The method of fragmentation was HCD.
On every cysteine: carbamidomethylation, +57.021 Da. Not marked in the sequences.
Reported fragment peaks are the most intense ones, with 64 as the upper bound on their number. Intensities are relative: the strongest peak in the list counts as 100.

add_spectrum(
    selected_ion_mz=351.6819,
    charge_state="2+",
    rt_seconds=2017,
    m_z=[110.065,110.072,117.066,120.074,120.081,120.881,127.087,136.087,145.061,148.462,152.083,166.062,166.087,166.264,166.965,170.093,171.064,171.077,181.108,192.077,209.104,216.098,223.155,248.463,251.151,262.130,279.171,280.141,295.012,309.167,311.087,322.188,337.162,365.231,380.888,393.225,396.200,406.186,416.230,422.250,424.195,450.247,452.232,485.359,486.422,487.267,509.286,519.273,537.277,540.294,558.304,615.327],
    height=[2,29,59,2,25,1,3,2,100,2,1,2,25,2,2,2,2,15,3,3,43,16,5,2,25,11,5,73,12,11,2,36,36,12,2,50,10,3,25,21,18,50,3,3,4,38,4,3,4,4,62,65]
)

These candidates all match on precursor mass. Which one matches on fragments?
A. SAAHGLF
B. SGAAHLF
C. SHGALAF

Option B: SGAAHLF. Matched b and y ions per candidate: 5 for A, 10 for B and 3 for C.

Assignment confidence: 0.99
Marked peaks: 110.072 is immonium H, 117.066 is a2, 120.081 is immonium F, 145.061 is b2, 166.087 is y1, 181.108 is internal AH-CO, 209.104 is internal AH, 216.098 is b3, 223.155 is internal HL-CO, 251.151 is internal HL, 279.171 is y2, 280.141 is internal AAH, 322.188 is internal AHL, 337.162 is internal GAAH, 393.225 is internal AAHL, 396.200 is a5, 406.186 is b5-H2O, 416.230 is y3, 424.195 is b5, 487.267 is y4, 509.286 is a6, 519.273 is b6-H2O, 537.277 is b6, 558.304 is y5, 615.327 is y6